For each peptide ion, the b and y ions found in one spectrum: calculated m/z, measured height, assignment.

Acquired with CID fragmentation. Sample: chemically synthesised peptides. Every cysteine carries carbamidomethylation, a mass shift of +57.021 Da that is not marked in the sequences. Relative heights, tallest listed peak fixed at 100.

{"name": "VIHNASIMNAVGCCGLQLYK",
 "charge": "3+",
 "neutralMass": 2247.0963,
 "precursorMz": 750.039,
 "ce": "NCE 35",
 "masses": [276.163,310.176,350.219,368.211,423.260,441.231,464.262,490.753,521.246,526.271,535.299,549.757,551.319,575.805,599.291,604.316,622.331,634.810,664.403,684.332,691.831,721.424,735.415,764.347,792.858,813.894,849.400,866.455,881.455,892.928,913.429,949.950,969.971,980.498,1018.479,1041.486,1051.535,1075.021,1098.507,1150.604,1197.575,1207.625,1268.613],
 "heights": [1.0,10.0,1.0,1.0,10.0,2.0,1.0,3.0,7.0,16.0,3.0,12.0,11.0,12.0,11.0,6.0,2.0,6.0,7.0,8.0,4.0,16.0,9.0,3.0,4.0,2.0,17.0,4.0,8.0,3.0,21.0,2.0,39.0,4.0,7.0,10.0,100.0,1.0,44.0,8.0,7.0,2.0,2.0],
 "label": ["y(4)++","y(2)","b(3)","b(7)++","y(3)","y(7)++","b(4)","b(9)++","y(8)++","b(10)++","b(5)","y(9)++","y(4)","b(11)++","y(10)++","b(12)++","b(6)","y(11)++","y(5)","b(13)++","y(12)++","y(6)","b(7)","b(14)++","b(15)++","y(14)++","b(16)++","b(8)","y(7)","y(16)++","b(17)++","y(17)++","b(18)++","b(9)","y(18)++","y(8)","b(10)","y(19)++","y(9)","b(11)","y(10)","b(12)","y(11)"]}

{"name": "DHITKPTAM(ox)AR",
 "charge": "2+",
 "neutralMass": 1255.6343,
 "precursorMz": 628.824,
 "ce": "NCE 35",
 "masses": [253.093,366.177,464.229,467.225,502.781,506.250,541.769,565.276,571.311,595.320,662.329,692.373,790.424,891.472,1004.556,1082.530],
 "heights": [39.6,60.4,4.2,20.8,12.5,6.2,6.2,8.3,100.0,39.6,95.8,4.2,22.9,58.3,20.8,2.1],
 "label": ["b(2)","b(3)","y(4)","b(4)","y(9)++","b(9)++","b(10)++","y(5)","y(10)++","b(5)","y(6)","b(6)","y(7)","y(8)","y(9)","b(10)"]}

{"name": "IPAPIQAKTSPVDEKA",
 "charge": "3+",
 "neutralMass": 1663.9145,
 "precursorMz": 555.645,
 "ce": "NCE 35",
 "masses": [211.144,282.181,329.674,347.193,462.219,658.341,659.872,691.414,692.378,724.393,727.896,745.373,776.422,788.441,819.509,846.420],
 "heights": [5.9,5.9,11.8,20.6,17.6,11.8,41.2,5.9,67.6,8.8,64.7,5.9,100.0,5.9,2.9,5.9],
 "label": ["b(2)","b(3)","y(6)++","y(3)","y(4)","y(6)","b(13)++","b(7)","y(13)++","b(14)++","y(14)++","y(7)","y(15)++","b(15)++","b(8)","y(8)"]}

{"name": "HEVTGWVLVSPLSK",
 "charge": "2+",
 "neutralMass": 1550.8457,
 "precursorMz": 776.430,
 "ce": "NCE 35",
 "masses": [234.145,267.109,366.177,405.201,421.771,444.282,467.225,511.277,524.246,531.314,543.321,554.793,593.845,603.319,630.382,643.379,659.861,703.377,707.901,710.326,743.466,809.394,842.535,922.478,1021.547,1028.614,1085.635,1108.579,1186.683,1205.631,1285.751,1318.715,1405.747,1414.794],
 "heights": [6.5,22.6,16.1,6.5,3.2,45.2,6.5,3.2,16.1,74.2,3.2,3.2,6.5,6.5,32.3,6.5,9.7,9.7,9.7,38.7,70.9,45.2,38.7,32.3,80.7,19.4,35.5,41.9,67.7,9.7,100.0,6.5,9.7,25.8],
 "label": ["y(2)","b(2)","b(3)","b(7)++","y(8)++","y(4)","b(4)","b(9)++","b(5)","y(5)","y(10)++","b(10)++","y(11)++","b(11)++","y(6)","y(12)++","b(12)++","b(13)++","y(13)++","b(6)","y(7)","b(7)","y(8)","b(8)","b(9)","y(9)","y(10)","b(10)","y(11)","b(11)","y(12)","b(12)","b(13)","y(13)"]}

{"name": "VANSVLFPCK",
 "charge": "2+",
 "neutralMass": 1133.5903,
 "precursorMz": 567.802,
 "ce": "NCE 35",
 "masses": [171.113,285.156,307.143,372.188,382.212,404.196,425.728,471.256,482.750,518.268,551.265,584.340,664.349,731.409,763.417,828.461,850.449,964.492,988.492,1035.529],
 "heights": [2.0,5.0,3.0,6.0,2.0,60.0,4.0,31.0,11.0,6.0,88.0,18.0,100.0,15.0,15.0,1.0,8.0,13.0,5.0,2.0],
 "label": ["b(2)","b(3)","y(2)","b(4)","y(6)++","y(3)","y(7)++","b(5)","y(8)++","y(9)++","y(4)","b(6)","y(5)","b(7)","y(6)","b(8)","y(7)","y(8)","b(9)","y(9)"]}

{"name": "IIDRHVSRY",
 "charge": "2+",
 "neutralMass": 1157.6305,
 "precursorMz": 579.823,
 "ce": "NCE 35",
 "masses": [227.175,331.174,338.182,342.202,367.719,409.225,425.214,466.738,489.286,498.303,523.281,524.283,635.362,661.342,734.431,821.463],
 "heights": [2.0,1.0,2.0,2.0,1.0,54.0,4.0,3.0,34.0,100.0,5.0,5.0,2.0,13.0,6.0,3.0],
 "label": ["b(2)","y(5)++","y(2)","b(3)","b(6)++","y(6)++","y(3)","y(7)++","b(8)++","b(4)","y(8)++","y(4)","b(5)","y(5)","b(6)","b(7)"]}

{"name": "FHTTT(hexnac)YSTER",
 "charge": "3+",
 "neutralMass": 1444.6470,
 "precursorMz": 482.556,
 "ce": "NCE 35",
 "masses": [143.071,152.584,175.119,193.595,203.108,244.119,246.624,285.135,304.162,328.156,386.182,396.182,405.209,477.714,487.230,492.241,521.230,530.743,571.754,581.267,636.275,649.797,655.305,791.357,954.420,959.432],
 "heights": [4.0,2.0,23.0,5.0,45.0,14.0,20.0,48.0,12.0,23.0,70.0,28.0,57.0,1.0,37.0,100.0,16.0,4.0,16.0,9.0,9.0,27.0,24.0,10.0,2.0,15.0],
 "label": ["b(2)++","y(2)++","y(1)","b(3)++","y(3)++","b(4)++","y(4)++","b(2)","y(2)","y(5)++","b(3)","b(5)++","y(3)","b(6)++","b(4)","y(4)","b(7)++","y(7)++","b(8)++","y(8)++","b(9)++","y(9)++","y(5)","b(5)","b(6)","y(6)"]}

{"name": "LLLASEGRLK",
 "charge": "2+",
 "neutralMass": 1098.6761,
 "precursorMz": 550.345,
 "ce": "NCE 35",
 "masses": [227.175,260.197,340.259,345.201,380.719,411.297,416.298,420.751,437.261,473.319,477.293,493.803,498.329,602.362,627.371,684.393,689.394,760.431,840.494,873.515,953.578],
 "heights": [40.0,3.5,18.8,11.8,12.9,7.1,4.7,3.5,100.0,29.4,2.4,31.8,5.9,21.2,2.4,3.5,68.2,80.0,9.4,55.3,23.5],
 "label": ["b(2)","y(2)","b(3)","y(6)++","y(7)++","b(4)","y(3)","b(8)++","y(8)++","y(4)","b(9)++","y(9)++","b(5)","y(5)","b(6)","b(7)","y(6)","y(7)","b(8)","y(8)","b(9)"]}

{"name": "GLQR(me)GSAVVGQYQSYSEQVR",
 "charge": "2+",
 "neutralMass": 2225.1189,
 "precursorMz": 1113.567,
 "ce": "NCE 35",
 "masses": [402.246,469.288,470.272,526.310,531.289,613.342,618.321,644.302,672.813,684.379,723.378,781.384,783.447,804.910,848.426,850.916,868.416,882.516,939.537,964.485,996.474,1028.514,1067.596,1085.056,1159.538,1230.659,1287.596,1344.618,1358.718,1443.686,1445.750,1542.755,1608.813,1613.792,1695.845,1700.824,1757.845,1824.887,1927.962,1952.946],
 "heights": [23.0,8.0,3.0,4.0,5.0,3.0,4.0,1.0,3.0,8.0,1.0,17.0,28.0,3.0,4.0,12.0,34.0,30.0,12.0,2.0,17.0,3.0,17.0,32.0,33.0,13.0,13.0,100.0,35.0,47.0,22.0,24.0,17.0,22.0,4.0,24.0,59.0,39.0,1.0,12.0],
 "label": ["y(3)","b(4)","b(10)++","b(5)","y(4)","b(6)","y(5)","y(10)++","y(11)++","b(7)","b(14)++","y(6)","b(8)","b(15)++","b(16)++","y(15)++","y(7)","b(9)","b(10)","y(17)++","y(8)","y(18)++","b(11)","y(19)++","y(9)","b(12)","y(10)","y(11)","b(13)","y(12)","b(14)","y(13)","b(15)","y(14)","b(16)","y(15)","y(16)","b(17)","y(17)","b(18)"]}

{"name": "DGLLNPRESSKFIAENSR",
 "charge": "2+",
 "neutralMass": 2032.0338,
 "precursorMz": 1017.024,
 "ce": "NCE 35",
 "masses": [376.194,760.894,817.916,836.426,929.968,959.511,1138.585,1267.628,1657.854],
 "heights": [1.0,5.0,1.0,2.0,1.0,100.0,2.0,2.0,1.0],
 "label": ["y(3)","y(13)++","y(14)++","y(7)","b(17)++","y(17)++","y(10)","y(11)","b(15)"]}

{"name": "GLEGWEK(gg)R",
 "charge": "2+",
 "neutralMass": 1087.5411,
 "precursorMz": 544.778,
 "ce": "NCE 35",
 "masses": [171.113,175.119,300.155,357.177,366.693,395.204,417.257,457.722,459.725,516.267,672.299,732.379,789.400,914.437,918.443],
 "heights": [14.0,9.0,10.0,7.0,4.0,6.0,57.0,3.0,57.0,34.0,11.0,32.0,100.0,14.0,23.0],
 "label": ["b(2)","y(1)","b(3)","b(4)","y(4)++","y(5)++","y(2)","b(7)++","y(6)++","y(7)++","b(6)","y(4)","y(5)","b(7)","y(6)"]}

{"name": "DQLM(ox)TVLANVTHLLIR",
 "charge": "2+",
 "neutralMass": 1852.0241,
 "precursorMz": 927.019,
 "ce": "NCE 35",
 "masses": [288.203,357.177,401.287,504.212,514.371,518.817,575.359,605.260,624.893,651.430,670.337,675.417,704.328,726.879,748.935,752.478,783.421,805.477,817.412,839.963,851.546,869.506,888.450,965.589,1002.492,1036.626,1101.561,1149.710,1202.609,1248.779,1339.667,1349.826,1452.752,1496.862,1565.836,1609.946,1678.920],
 "heights": [4.1,4.1,10.2,4.1,16.3,2.0,8.2,4.1,8.2,26.5,4.1,12.2,24.5,6.1,20.4,38.8,6.1,20.4,6.1,2.0,18.4,36.7,10.2,44.9,4.1,65.3,8.2,100.0,2.0,18.4,4.1,22.4,8.2,6.1,6.1,6.1,14.3],
 "label": ["y(2)","b(3)","y(3)","b(4)","y(4)","y(9)++","y(10)++","b(5)","y(11)++","y(5)","b(12)++","y(12)++","b(6)","b(13)++","y(13)++","y(6)","b(14)++","y(14)++","b(7)","b(15)++","y(7)","y(15)++","b(8)","y(8)","b(9)","y(9)","b(10)","y(10)","b(11)","y(11)","b(12)","y(12)","b(13)","y(13)","b(14)","y(14)","b(15)"]}